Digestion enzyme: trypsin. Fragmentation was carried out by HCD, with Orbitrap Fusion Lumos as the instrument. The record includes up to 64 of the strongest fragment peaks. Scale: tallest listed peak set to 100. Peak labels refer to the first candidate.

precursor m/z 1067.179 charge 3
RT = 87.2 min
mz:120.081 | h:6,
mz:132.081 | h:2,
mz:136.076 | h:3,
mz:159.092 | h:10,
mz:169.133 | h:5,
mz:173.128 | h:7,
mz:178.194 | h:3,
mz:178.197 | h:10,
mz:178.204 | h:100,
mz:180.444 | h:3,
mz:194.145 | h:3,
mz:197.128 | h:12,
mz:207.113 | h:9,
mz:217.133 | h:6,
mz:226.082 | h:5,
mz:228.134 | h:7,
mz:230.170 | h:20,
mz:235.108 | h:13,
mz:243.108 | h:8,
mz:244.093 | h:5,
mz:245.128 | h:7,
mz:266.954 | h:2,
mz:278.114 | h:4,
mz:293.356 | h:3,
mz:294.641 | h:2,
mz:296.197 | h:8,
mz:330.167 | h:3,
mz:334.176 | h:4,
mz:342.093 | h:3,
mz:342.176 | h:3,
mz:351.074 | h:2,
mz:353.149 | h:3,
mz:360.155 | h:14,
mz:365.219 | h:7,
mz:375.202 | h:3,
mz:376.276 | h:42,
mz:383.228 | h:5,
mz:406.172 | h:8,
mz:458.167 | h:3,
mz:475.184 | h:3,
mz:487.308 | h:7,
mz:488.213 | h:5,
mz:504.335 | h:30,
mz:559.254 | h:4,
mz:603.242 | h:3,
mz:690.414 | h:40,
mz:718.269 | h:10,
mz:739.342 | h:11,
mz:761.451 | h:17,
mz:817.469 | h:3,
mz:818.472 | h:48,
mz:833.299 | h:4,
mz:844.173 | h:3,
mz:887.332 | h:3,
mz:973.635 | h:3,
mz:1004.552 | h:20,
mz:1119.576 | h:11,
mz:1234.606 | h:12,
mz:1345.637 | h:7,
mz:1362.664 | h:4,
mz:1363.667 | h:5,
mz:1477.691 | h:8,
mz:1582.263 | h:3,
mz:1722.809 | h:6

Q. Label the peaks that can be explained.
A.
- immonium F, 120.08
- immonium Y, 136.08
- immonium W, 159.09
- internal PV-CO, 169.13
- internal PV, 197.13
- a2, 207.11
- internal PF-CO, 217.13
- internal VQ, 228.13
- tag ion, 230.17
- b2, 235.11
- internal QN, 243.11
- internal DQ, 244.09
- internal PF, 245.13
- internal NY, 278.11
- internal PVV, 296.20
- internal SIE, 330.17
- b3, 334.18
- internal VQN, 342.18
- internal DPF, 360.16
- internal FVQ, 375.20
- y1, 376.28
- internal PVVS, 383.23
- internal QNY, 406.17
- internal DPFD, 475.18
- y2-NH3, 487.31
- internal PFDQ, 488.21
- y2, 504.34
- b5-NH3, 559.25
- internal PFDQD, 603.24
- y3, 690.41
- internal PFDQDD, 718.27
- b6, 739.34
- y4, 761.45
- y5, 818.47
- y6, 1004.55
- y7, 1119.58
- y8, 1234.61
- y9-NH3, 1345.64
- y9, 1362.66
- y9 M+1, 1363.67
- y10, 1477.69

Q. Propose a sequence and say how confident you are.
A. SFVQNYPVVSIEDPFDQDDWGAWQK[+229.1629]
Confidence in the match: 99%

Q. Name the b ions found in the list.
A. b2, b3 and b6.

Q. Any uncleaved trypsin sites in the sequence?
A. No, none.